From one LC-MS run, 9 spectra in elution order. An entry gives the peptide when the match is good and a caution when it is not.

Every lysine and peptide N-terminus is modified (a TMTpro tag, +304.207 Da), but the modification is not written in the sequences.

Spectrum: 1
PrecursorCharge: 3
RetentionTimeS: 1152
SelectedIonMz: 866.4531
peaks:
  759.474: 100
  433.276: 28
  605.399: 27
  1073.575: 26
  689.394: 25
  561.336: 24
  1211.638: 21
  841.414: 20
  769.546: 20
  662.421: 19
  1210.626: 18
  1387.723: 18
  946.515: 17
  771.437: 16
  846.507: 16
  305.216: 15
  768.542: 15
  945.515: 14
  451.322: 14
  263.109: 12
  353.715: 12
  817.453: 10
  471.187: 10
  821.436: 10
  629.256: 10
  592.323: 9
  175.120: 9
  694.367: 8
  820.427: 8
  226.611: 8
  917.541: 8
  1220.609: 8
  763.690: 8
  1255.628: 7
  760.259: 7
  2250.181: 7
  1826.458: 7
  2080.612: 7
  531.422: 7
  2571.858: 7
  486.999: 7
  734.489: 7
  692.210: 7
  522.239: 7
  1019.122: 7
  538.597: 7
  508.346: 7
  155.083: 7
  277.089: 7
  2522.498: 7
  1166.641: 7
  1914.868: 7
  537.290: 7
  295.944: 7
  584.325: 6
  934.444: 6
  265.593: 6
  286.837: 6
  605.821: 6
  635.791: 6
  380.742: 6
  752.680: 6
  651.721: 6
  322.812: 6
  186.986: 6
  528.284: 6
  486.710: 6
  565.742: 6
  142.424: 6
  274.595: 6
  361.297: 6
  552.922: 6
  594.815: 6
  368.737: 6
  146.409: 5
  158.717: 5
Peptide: QQQQQQHPGGSGDASPGPGK [secure]
Modifications: only the fixed ones | Monoisotopic mass: 2596.3239 Da | Precursor mass error: +5.2 ppm | Species: Mus musculus | Precursor neutral mass: 2596.337 Da
Peak labels:
451.32 → y1 +K
508.35 → y2 +G
605.40 → y3 +P
662.42 → y4 +G
759.47 → y5 +P
846.51 → y6 +S
917.54 → y7 +A
1387.72 → y13
694.37 → y13^2+
433.28 → b1 +Q
561.34 → b2 +Q
689.39 → b3 +Q
817.45 → b4 +Q
945.52 → b5 +Q
1073.58 → b6 +Q
1210.63 → b7 +H
605.82 → b7^2+
155.08 → internal-PG
471.19 → internal-PGGSGD
305.22 → cleaved tag
1211.64 → b7 M+1

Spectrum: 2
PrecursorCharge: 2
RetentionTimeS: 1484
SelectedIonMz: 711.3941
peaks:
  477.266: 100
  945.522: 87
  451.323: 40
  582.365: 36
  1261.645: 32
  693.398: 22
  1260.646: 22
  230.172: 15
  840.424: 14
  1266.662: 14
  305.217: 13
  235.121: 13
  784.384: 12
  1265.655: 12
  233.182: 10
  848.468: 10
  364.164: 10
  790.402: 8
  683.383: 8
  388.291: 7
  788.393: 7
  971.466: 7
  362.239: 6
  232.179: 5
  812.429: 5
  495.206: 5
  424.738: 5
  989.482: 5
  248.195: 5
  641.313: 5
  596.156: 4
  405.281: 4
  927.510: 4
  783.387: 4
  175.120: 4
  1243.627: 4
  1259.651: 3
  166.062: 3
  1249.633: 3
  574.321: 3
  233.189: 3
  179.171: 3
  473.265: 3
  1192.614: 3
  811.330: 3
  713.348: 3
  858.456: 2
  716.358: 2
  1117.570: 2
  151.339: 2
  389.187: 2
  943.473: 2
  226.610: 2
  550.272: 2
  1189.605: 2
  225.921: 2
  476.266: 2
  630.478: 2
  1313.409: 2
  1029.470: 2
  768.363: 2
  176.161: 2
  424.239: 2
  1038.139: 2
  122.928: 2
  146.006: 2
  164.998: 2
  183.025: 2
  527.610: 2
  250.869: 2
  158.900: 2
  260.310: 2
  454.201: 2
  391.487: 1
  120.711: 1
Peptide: GDPHEMK [probable]
Modifications: only the fixed ones | Monoisotopic mass: 1420.7630 Da | Precursor mass error: +7.5 ppm | Species: Mus musculus | Precursor neutral mass: 1420.774 Da
Peak labels:
451.32 → y1 +K
582.37 → y2 +M
848.47 → y4 +HE
424.74 → y4^2+
945.52 → y5 +P
473.27 → y5^2+
362.24 → b1 +G
477.27 → b2 +D
574.32 → b3 +P
840.42 → b5 +HE
971.47 → b6 +M
693.40 → y3-18
927.51 → y5-18
812.43 → a5
943.47 → a6
235.12 → internal-PH
364.16 → internal-PHE
495.21 → internal-PHEM
305.22 → cleaved tag

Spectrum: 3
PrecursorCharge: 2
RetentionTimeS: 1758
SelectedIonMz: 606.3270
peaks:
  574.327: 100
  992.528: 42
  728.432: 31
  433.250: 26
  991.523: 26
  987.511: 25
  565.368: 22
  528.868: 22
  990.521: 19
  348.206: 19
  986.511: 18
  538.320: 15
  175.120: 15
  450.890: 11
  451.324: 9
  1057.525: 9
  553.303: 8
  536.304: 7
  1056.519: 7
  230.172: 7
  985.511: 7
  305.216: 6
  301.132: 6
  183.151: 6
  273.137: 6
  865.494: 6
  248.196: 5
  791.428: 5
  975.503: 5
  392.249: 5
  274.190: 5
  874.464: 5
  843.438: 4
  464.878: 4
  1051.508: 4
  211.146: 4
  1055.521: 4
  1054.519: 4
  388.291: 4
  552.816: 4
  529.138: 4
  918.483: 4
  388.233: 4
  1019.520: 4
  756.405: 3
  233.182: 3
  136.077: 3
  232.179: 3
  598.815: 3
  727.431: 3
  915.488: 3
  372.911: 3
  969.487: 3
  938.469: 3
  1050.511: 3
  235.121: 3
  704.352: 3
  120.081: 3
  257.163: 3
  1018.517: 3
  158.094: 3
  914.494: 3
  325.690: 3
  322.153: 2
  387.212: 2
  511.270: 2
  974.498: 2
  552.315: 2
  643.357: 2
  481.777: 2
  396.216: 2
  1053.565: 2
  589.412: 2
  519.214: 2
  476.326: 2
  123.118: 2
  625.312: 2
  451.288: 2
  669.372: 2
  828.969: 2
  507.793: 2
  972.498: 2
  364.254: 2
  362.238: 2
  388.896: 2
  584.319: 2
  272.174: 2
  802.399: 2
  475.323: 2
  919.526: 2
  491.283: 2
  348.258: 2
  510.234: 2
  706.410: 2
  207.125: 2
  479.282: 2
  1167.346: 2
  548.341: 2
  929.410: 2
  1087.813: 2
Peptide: SSGPTGM(ox)VR [probable]
Modifications: oxidation on M7 | Monoisotopic mass: 1210.6301 Da | Precursor mass error: +7.7 ppm | Species: Mus musculus | Precursor neutral mass: 1210.639 Da
Peak labels:
175.12 → y1 +R
274.19 → y2 +V
392.25 → b1 +S
479.28 → b2 +S
536.30 → b3 +G
791.43 → b6 +PTG
938.47 → b7 +M(ox)
158.09 → y1-17
257.16 → y2-17
669.37 → y7-64
756.41 → y8-64
802.40 → y8-18
874.46 → b7-64
1019.52 → b8-18
364.25 → a1
451.29 → a2
574.33 → prec-64^2+
305.22 → cleaved tag

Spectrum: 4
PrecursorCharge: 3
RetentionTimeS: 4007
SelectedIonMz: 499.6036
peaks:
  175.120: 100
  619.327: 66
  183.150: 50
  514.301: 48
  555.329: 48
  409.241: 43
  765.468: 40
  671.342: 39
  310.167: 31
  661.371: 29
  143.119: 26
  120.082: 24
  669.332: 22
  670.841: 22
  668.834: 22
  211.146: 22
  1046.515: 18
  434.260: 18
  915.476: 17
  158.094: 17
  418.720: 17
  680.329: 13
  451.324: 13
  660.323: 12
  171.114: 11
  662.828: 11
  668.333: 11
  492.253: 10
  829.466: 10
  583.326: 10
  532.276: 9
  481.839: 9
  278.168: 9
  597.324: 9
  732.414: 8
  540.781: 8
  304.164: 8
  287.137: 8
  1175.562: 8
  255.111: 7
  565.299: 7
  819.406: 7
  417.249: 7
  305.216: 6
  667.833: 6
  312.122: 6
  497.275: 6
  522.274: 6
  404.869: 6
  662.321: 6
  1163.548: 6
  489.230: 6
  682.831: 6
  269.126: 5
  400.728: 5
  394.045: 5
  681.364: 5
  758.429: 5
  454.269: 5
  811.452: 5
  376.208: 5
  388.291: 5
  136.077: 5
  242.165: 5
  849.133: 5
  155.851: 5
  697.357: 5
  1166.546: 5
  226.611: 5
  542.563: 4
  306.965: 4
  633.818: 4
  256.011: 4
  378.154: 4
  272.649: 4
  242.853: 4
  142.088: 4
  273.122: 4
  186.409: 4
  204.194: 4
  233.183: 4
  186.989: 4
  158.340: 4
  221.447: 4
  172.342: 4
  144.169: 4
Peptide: EMDRFPLER [secure]
Modifications: only the fixed ones | Monoisotopic mass: 1495.7778 Da | Precursor mass error: +7.5 ppm | Species: Mus musculus | Precursor neutral mass: 1495.789 Da
Peak labels:
175.12 → y1 +R
304.16 → y2 +E
417.25 → y3 +L
514.30 → y4 +P
661.37 → y5 +F
409.24 → y6^2+ +R
532.28 → y8^2+ +MD
434.26 → b1 +E
565.30 → b2 +M
680.33 → b3 +D
418.72 → b4^2+ +R
492.25 → b5^2+ +F
540.78 → b6^2+ +P
597.32 → b7^2+ +L
158.09 → y1-17
287.14 → y2-17
497.28 → y4-17
400.73 → y6-17^2+
915.48 → y7-17
1046.52 → y8-17
662.32 → b3-18
819.41 → b4-17
120.08 → imm. F
305.22 → cleaved tag

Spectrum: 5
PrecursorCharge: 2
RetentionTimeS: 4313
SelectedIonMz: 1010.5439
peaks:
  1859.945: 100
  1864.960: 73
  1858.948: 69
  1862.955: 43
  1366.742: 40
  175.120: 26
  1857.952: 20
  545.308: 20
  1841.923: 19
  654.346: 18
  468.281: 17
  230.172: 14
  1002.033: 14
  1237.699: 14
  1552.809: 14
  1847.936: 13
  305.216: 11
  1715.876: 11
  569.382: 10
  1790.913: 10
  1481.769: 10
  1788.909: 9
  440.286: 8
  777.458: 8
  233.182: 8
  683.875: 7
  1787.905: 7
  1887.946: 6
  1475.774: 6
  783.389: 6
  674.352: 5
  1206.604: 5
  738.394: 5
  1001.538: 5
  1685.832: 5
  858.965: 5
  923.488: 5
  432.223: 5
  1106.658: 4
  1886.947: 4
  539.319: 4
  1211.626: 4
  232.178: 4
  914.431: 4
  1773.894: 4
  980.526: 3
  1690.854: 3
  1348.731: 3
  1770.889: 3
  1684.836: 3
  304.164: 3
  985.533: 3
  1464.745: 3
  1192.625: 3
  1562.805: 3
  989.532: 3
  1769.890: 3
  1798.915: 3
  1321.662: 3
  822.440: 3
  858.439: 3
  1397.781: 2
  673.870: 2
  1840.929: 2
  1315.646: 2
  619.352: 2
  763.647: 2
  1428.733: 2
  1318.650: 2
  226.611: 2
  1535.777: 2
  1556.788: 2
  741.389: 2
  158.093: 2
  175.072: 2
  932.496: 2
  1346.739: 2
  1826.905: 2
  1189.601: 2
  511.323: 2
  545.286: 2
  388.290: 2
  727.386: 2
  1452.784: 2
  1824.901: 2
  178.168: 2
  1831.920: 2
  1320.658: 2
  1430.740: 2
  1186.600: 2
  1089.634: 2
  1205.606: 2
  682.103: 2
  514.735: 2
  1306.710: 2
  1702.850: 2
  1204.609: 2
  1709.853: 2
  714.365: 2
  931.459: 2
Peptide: YADEMKEIQER [secure]
Modifications: only the fixed ones | Monoisotopic mass: 2019.0592 Da | Precursor mass error: +6.9 ppm | Species: Mus musculus | Precursor neutral mass: 2019.073 Da
Peak labels:
175.12 → y1 +R
304.16 → y2 +E
432.22 → y3 +Q
545.31 → y4 +I
674.35 → y5 +E
1106.66 → y6 +K
1237.70 → y7 +M
619.35 → y7^2+
1366.74 → y8 +E
683.88 → y8^2+
1481.77 → y9 +D
741.39 → y9^2+
1552.81 → y10 +A
468.28 → b1 +Y
539.32 → b2 +A
654.35 → b3 +D
783.39 → b4 +E
914.43 → b5 +M
1346.74 → b6 +K
673.87 → b6^2+
1475.77 → b7 +E
738.39 → b7^2+
858.97 → b9^2+ +IQ
923.49 → b10^2+ +E
158.09 → y1-17
1089.63 → y6-17
1348.73 → y8-18
1464.75 → y9-17
1535.78 → y10-17
440.29 → a1
511.32 → a2
1001.54 → prec-18^2+
1002.03 → prec-17^2+
822.44 → internal-EMKE
305.22 → cleaved tag

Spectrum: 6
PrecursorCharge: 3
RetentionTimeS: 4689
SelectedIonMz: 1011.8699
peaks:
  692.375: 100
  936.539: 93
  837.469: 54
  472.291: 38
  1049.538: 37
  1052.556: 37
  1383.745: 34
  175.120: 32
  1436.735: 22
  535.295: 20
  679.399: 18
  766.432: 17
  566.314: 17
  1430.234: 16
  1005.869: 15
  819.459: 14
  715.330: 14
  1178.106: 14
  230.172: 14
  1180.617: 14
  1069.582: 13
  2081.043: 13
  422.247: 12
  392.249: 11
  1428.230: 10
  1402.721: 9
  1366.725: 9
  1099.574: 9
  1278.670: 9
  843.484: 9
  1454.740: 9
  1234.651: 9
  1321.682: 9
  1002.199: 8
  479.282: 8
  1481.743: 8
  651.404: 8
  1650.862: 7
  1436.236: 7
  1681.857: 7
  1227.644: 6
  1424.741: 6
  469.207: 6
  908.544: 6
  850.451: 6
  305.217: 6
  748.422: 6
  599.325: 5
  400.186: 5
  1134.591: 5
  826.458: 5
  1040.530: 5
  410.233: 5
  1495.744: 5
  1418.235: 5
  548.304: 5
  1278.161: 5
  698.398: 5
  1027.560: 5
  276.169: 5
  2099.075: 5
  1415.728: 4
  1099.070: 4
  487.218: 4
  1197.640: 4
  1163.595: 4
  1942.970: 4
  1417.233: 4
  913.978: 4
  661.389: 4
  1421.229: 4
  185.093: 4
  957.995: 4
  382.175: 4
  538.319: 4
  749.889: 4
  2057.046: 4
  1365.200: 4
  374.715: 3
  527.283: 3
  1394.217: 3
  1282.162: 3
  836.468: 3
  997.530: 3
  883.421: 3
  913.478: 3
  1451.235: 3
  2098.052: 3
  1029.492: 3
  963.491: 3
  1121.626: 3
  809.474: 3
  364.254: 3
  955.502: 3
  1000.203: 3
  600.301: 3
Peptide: SSSISAVPSSQSLDSVQPEQSRPVTR [secure]
Modifications: only the fixed ones | Monoisotopic mass: 3032.5699 Da | Precursor mass error: +5.9 ppm | Species: Mus musculus | Precursor neutral mass: 3032.588 Da
Peak labels:
175.12 → y1 +R
276.17 → y2 +T
472.29 → y4 +PV
843.48 → y7 +QSR
422.25 → y7^2+
1069.58 → y9 +PE
535.30 → y9^2+
1197.64 → y10 +Q
599.33 → y10^2+
1383.75 → y12 +SV
692.38 → y12^2+
749.89 → y13^2+ +D
913.98 → y16^2+ +QSL
2098.05 → y19 +PSS
1049.54 → y19^2+
1099.07 → y20^2+ +V
1134.59 → y21^2+ +A
1178.11 → y22^2+ +S
1234.65 → y23^2+ +I
1278.16 → y24^2+ +S
1321.68 → y25^2+ +S
392.25 → b1 +S
479.28 → b2 +S
566.31 → b3 +S
679.40 → b4 +I
766.43 → b5 +S
837.47 → b6 +A
936.54 → b7 +V
1650.86 → b14
1430.23 → b25^2+
698.40 → y6-17
826.46 → y7-17
955.50 → y8-17
1052.56 → y9-17
1180.62 → y10-17
1366.73 → y12-17
1481.74 → y13-17
1681.86 → y15-17
2081.04 → y19-17
1040.53 → y19-18^2+
548.30 → b3-18
661.39 → b4-18
748.42 → b5-18
819.46 → b6-18
1421.23 → b25-18^2+
364.25 → a1
538.32 → a3
651.40 → a4
809.47 → a6
908.54 → a7
1005.87 → prec-18^3+
185.09 → internal-PS
400.19 → internal-PSSQ
487.22 → internal-PSSQS
600.30 → internal-PSSQSL
305.22 → cleaved tag
1099.57 → y20^2+ M+1
1278.67 → y24^2+ M+1

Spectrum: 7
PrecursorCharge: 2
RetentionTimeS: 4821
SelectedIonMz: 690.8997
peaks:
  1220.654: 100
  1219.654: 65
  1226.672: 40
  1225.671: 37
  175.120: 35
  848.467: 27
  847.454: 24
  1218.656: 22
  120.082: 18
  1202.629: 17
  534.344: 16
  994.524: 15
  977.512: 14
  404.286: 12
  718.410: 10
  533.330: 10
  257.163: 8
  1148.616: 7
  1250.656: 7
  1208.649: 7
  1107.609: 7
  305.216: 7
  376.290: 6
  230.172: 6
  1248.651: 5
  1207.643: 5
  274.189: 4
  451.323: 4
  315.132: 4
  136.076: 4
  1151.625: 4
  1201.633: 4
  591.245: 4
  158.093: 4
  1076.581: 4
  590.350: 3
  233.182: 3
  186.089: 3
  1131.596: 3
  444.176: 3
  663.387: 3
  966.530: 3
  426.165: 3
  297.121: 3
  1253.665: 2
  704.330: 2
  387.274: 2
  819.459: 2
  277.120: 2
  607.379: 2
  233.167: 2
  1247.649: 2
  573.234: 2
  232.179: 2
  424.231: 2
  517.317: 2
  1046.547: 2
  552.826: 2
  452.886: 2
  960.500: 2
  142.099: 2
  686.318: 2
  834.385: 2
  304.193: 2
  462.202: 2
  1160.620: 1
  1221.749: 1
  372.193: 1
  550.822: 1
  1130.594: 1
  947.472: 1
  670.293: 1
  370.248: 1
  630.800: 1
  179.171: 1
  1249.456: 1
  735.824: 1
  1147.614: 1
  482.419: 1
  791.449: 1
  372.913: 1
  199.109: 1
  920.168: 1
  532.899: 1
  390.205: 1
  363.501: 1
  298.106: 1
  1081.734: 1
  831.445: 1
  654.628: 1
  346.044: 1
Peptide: VEGQEFIVR [secure]
Modifications: only the fixed ones | Monoisotopic mass: 1379.7734 Da | Precursor mass error: +8.3 ppm | Species: Mus musculus | Precursor neutral mass: 1379.785 Da
Peak labels:
175.12 → y1 +R
274.19 → y2 +V
387.27 → y3 +I
534.34 → y4 +F
663.39 → y5 +E
791.45 → y6 +Q
848.47 → y7 +G
977.51 → y8 +E
404.29 → b1 +V
533.33 → b2 +E
590.35 → b3 +G
718.41 → b4 +Q
847.45 → b5 +E
994.52 → b6 +F
1107.61 → b7 +I
158.09 → y1-17
257.16 → y2-17
370.25 → y3-17
517.32 → y4-17
831.45 → y7-17
376.29 → a1
819.46 → a5
966.53 → a6
297.12 → internal-EGQ-18
315.13 → internal-EGQ
372.19 → internal-EFI-18
390.21 → internal-EFI
444.18 → internal-EGQE
462.20 → internal-GQEF
120.08 → imm. F
305.22 → cleaved tag

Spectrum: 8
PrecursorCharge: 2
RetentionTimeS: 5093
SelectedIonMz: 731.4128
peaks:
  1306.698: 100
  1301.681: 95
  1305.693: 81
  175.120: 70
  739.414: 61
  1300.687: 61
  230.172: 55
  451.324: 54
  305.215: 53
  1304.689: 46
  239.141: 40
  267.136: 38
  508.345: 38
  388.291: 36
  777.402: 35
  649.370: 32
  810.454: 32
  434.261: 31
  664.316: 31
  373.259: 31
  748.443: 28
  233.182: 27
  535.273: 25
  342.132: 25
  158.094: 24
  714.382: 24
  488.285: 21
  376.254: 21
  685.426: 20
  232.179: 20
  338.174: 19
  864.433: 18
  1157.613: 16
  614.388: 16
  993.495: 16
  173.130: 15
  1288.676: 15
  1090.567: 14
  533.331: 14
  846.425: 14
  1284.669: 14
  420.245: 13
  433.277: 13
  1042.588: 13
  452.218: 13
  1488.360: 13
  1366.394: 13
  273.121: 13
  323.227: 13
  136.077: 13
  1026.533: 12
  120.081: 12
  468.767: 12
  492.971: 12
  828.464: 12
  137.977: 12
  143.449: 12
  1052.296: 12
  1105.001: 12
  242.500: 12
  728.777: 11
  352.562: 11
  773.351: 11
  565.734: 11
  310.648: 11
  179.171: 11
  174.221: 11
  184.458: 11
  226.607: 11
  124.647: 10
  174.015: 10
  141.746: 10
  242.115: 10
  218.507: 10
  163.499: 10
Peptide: DDELSFK [favoured] or DDEISFK [outside chance]
Precursor neutral mass: 1460.811 Da
Peak labels (top candidate):
451.32 → y1 +K
685.43 → y3 +SF
1042.59 → y6 +DEL
420.25 → b1 +D
535.27 → b2 +D
664.32 → b3 +E
777.40 → b4 +L
864.43 → b5 +S
846.43 → b5-18
993.50 → b6-18
120.08 → imm. F
305.22 → cleaved tag

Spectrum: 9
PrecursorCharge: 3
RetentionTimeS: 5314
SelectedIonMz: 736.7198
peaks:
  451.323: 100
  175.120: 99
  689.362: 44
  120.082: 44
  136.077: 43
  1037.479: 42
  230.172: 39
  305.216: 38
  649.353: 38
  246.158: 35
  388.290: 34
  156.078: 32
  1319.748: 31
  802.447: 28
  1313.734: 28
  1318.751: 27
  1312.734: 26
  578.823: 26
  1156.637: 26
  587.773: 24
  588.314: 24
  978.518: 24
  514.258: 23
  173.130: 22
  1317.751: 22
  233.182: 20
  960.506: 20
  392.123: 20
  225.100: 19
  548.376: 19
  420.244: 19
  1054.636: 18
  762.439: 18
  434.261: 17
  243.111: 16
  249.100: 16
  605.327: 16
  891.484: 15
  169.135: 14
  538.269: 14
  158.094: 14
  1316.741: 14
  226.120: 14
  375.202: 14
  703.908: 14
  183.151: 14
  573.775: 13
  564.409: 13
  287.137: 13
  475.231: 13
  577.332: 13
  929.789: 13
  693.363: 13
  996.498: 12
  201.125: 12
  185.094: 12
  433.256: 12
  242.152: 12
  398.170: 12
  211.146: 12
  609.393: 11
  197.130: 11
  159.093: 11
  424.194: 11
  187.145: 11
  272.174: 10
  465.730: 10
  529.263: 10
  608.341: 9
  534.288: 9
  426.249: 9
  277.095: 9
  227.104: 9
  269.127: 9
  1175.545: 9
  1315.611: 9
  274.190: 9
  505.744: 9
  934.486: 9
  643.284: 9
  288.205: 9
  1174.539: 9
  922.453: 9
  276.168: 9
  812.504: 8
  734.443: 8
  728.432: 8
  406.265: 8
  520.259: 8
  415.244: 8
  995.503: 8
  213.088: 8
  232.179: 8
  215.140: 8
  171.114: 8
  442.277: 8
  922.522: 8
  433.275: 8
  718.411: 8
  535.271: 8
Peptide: NSASEEDHLPLQVLQSH [probable]
Modifications: only the fixed ones | Monoisotopic mass: 2207.1143 Da | Precursor mass error: +10.5 ppm | Species: Mus musculus | Precursor neutral mass: 2207.138 Da
Peak labels:
156.08 → y1 +H
243.11 → y2 +S
577.33 → b3 +NSA
922.45 → b6 +SEE
1037.48 → b7 +D
1174.54 → b8 +H
587.77 → b8^2+
225.10 → y2-18
305.22 → cleaved tag
1175.55 → b8 M+1

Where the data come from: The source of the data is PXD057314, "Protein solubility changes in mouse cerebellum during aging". Sampled organism(s): Mus musculus. The study examines how protein solubility in mouse cerebellum changes with age, profiling soluble and insoluble (insolubilome) tissue fractions. Samples were pooled in one 18-plex TMT set, and each run is one basic pH reverse phase fraction of that pooled mix. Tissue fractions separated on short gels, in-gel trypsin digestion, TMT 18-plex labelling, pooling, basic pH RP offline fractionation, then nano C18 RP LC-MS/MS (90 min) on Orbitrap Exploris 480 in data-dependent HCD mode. Recorded for this sample: run type: fraction series; material: cerebellum; fraction: 54. The peptides result from digestion with trypsin. Instrument and fragmentation method: Orbitrap Exploris 480, HCD.